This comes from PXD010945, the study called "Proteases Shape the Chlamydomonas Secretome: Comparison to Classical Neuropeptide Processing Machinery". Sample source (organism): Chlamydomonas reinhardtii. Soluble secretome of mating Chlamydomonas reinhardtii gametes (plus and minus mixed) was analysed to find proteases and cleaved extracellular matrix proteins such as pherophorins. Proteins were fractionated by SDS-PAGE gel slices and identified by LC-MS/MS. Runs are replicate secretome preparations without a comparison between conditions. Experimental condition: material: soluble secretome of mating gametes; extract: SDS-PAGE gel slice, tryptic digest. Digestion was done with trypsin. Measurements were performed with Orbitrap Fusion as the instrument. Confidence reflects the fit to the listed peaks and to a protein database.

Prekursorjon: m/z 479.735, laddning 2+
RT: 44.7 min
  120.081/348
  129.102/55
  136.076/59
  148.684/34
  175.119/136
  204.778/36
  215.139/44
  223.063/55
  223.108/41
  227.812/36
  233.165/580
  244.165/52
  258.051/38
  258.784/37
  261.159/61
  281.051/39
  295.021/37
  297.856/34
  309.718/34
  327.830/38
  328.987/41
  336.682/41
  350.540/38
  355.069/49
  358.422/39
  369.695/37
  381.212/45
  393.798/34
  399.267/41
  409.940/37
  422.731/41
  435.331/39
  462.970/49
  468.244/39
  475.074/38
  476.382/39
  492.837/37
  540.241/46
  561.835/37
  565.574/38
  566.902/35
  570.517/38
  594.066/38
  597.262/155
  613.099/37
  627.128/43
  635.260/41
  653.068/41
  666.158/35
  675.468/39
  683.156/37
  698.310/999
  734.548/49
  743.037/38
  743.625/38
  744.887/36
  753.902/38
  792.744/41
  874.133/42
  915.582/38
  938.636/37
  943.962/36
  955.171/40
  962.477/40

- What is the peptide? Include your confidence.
  FITGSYDR, probability 0.95

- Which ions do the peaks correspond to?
  * 120.081 = F immonium
* 136.076 = Y immonium
* 175.119 = y1
* 215.139 = int IT
* 233.165 = a2
* 261.159 = b2
* 540.241 = y4
* 597.262 = y5
* 698.310 = y6

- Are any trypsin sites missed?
  No missed sites.

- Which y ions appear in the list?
  y1, y4, y5 and y6.

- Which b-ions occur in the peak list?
  b2.